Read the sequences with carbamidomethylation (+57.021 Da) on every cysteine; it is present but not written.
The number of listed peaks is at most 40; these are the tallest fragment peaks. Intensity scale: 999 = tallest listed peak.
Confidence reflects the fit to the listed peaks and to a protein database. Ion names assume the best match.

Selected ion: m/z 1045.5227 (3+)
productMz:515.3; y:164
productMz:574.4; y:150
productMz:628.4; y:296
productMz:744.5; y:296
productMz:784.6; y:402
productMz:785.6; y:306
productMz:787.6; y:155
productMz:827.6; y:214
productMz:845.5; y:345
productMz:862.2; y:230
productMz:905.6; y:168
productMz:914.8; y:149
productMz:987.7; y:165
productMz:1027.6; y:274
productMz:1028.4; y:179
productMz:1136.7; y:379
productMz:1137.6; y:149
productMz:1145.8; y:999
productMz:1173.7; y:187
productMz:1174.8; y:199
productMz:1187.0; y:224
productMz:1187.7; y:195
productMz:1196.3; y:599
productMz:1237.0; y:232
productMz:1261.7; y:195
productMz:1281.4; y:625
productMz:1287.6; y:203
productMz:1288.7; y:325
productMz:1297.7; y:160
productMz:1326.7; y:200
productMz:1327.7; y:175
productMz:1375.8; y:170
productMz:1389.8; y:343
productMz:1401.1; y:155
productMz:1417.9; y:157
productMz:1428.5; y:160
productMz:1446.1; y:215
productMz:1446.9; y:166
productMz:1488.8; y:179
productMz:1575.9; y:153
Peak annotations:
y(5)	574.4
y(7)	787.6
y(12)	1261.7
y(22) 2+	1145.8
y(23) 2+	1196.3
b(7)	744.5
b(8)	845.5
b(23) 2+	1174.8
b(25) 2+	1281.4
b(27) 2+	1389.8
b(28) 2+	1446.1
y(22)-H2O 2+	1136.7
b(8)-H2O	827.6
b(13)-H2O	1297.7
Rank 1: VAVLDFVTPSTQGTTWGLGGTCVNVGCIPK, probability 0.60
Precursor neutral mass: 3133.546 Da

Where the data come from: The sample was prepared from Magallana gigas. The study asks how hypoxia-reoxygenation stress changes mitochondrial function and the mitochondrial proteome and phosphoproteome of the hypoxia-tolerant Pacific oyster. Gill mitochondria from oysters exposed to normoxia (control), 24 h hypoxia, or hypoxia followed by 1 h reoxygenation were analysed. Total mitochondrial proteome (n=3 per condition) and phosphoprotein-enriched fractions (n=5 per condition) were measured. Experimental condition: material: gill mitochondria; extract: phosphoprotein-enriched mitochondrial proteins. The protein sample was treated with trypsin for digestion. Fragment m/z values are accurate only to about 0.5.